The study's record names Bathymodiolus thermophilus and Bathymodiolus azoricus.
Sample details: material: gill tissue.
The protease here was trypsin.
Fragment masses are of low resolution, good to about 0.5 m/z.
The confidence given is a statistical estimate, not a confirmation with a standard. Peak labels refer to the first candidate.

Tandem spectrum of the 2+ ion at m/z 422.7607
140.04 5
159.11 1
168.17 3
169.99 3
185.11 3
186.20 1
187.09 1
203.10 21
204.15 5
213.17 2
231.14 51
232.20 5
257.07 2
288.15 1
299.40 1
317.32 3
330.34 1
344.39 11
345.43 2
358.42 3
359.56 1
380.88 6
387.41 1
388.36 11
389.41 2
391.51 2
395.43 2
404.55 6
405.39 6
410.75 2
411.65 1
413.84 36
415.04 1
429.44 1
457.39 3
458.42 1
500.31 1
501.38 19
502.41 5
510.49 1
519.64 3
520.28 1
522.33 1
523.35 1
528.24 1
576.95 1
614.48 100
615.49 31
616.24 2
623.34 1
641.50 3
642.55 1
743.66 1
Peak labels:
317.32 y3+ +LGK
388.36 y4+ +A
501.38 y5+ +L
614.48 y6+ +L
231.14 b2+ +TE
344.39 b3+ +L
457.39 b4+ +L
641.50 b6+ +AL
203.10 a2+
413.84 parent-H2O++
389.41 y4+ 13C
458.42 b4+ 13C
502.41 y5+ 13C
615.49 y6+ 13C
642.55 b6+ 13C
Peptide matches:
#1 TELLALGK (confident)
Molecular formula: C38H69N9O12 | Backbone bonds with an ion: 5 of 7